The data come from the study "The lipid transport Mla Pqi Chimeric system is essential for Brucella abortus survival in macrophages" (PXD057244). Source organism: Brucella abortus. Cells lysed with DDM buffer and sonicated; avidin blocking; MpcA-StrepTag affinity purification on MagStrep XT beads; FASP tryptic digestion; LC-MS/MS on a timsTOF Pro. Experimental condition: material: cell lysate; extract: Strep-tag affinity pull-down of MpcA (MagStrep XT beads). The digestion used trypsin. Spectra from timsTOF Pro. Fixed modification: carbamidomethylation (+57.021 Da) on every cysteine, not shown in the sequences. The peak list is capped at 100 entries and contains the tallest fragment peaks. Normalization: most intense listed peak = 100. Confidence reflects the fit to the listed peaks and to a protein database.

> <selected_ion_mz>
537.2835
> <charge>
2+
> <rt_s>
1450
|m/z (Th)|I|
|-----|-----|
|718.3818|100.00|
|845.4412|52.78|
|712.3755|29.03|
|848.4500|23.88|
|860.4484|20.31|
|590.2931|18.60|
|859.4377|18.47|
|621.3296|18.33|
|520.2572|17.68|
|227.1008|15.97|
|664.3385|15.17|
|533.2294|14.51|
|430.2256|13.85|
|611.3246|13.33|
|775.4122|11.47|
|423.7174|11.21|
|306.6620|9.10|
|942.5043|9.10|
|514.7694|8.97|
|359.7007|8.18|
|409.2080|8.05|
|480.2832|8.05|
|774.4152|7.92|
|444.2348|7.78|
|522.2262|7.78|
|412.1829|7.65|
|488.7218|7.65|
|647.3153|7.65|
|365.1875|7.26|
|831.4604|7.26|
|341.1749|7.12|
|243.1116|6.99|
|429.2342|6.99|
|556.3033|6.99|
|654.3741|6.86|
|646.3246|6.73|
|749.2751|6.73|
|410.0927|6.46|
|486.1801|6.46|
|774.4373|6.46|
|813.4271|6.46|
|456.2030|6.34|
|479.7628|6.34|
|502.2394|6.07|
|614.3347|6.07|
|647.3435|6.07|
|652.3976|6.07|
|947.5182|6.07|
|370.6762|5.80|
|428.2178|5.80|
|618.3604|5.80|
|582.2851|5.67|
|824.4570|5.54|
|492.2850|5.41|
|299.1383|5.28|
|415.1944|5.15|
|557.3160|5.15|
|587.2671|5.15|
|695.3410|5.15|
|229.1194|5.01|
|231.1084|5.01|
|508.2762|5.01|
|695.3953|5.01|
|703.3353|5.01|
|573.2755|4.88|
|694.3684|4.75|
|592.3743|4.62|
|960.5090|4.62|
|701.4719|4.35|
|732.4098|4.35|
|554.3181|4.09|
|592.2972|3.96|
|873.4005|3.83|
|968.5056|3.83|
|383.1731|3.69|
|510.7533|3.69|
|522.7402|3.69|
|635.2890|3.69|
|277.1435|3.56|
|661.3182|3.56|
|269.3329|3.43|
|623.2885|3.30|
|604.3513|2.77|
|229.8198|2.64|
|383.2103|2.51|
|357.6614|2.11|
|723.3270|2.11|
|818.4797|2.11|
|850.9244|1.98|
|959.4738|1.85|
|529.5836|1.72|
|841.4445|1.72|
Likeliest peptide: NQLPEVM(+15.99)VK, strong
Mods: oxidation on M7 | Formula: C46H80N12O15S | Calculated mass: 1072.5587 Da | Precursor mass error: -5.8 ppm | Matched intensity: 22% | Bond coverage: 4 of 8 | Protein's organism: Brucella abortus | Precursor neutral mass: 1072.552 Da
Peak annotations: y4 (492.2850); y5 (621.3296); y6 (718.3818); y6^2+ (359.7007); y7 (831.4604); b2 (243.1116); b5 (582.2851); y8-NH3 (942.5043); b6-NH3 (664.3385)